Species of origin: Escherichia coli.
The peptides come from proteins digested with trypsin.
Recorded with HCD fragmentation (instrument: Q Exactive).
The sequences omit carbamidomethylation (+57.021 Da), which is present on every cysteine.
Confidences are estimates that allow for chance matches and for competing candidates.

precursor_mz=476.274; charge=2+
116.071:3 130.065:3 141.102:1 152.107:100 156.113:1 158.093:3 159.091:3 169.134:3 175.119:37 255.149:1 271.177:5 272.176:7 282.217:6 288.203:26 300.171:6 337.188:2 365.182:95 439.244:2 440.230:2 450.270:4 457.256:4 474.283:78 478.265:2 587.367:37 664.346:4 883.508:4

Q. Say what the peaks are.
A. 175.119 = y1 +R | 288.203 = y2 +I | 474.283 = y3 +W | 587.367 = y4 +I | 365.182 = b3 +(pyro)-QGK(cr) | 478.265 = b4 +I | 664.346 = b5 +W | 158.093 = y1-NH3 | 271.177 = y2-NH3 | 457.256 = y3-NH3 | 337.188 = a3 | 450.270 = a4 | 272.176 = internal IW-CO | 300.171 = internal IW | 159.091 = imm(W)

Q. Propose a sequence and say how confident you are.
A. (pyro)-QGK(cr)IWIR, high, 99%

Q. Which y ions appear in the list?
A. y1, y2, y3 and y4.